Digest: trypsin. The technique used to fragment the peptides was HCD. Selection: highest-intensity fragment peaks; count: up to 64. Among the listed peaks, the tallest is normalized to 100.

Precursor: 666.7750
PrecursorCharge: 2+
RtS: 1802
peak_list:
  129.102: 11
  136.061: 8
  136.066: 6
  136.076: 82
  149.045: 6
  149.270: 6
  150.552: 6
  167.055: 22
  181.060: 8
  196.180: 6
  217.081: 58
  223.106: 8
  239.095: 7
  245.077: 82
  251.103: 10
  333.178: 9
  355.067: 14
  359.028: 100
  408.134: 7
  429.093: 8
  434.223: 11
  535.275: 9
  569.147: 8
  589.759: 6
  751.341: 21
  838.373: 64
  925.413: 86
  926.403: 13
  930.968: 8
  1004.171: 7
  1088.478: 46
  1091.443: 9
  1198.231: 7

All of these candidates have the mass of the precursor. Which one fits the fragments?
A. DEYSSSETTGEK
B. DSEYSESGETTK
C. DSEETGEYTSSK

It's A: DEYSSSETTGEK.

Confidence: 0.99
Marked peaks:
333.178 y3
434.223 y4
535.275 y5
751.341 y7
838.373 y8
925.413 y9
1088.478 y10
245.077 b2
408.134 b3
129.102 y1-H2O
217.081 a2
223.106 YS-CO internal
251.103 YS internal
136.076 immonium Y